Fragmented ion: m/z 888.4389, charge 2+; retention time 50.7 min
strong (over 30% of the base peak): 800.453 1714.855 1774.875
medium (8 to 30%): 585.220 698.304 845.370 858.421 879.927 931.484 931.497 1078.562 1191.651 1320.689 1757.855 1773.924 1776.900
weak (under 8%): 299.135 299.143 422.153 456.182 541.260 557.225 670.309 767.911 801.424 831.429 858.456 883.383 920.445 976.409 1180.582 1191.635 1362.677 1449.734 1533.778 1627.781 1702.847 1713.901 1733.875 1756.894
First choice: YYEEIFMPNSELIK
Reliability: 90%
Mods: none
Calculated mass: 1774.8488 Da
Error: +8.1 ppm
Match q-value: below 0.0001
Fragment matches: int PNS at 299.135, b3 at 456.182, int PNSEL at 541.260, a4 at 557.225, b4 at 585.220, a5 at 670.309, b5 at 698.304, y7 at 800.453, b6 at 845.370, precursor-NH3++ at 879.927, y8 at 931.497, b7 at 976.409, y9 at 1078.562, y10 at 1191.651, y11 at 1320.689, y12 at 1449.734

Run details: The sample derives from Chryseobacterium nematophagum. Sample conditions: material: culture supernatant (secreted proteins); time: overnight culture; extract: TCA precipitation. The enzyme used for digestion was trypsin. Analysis was carried out on timsTOF HT.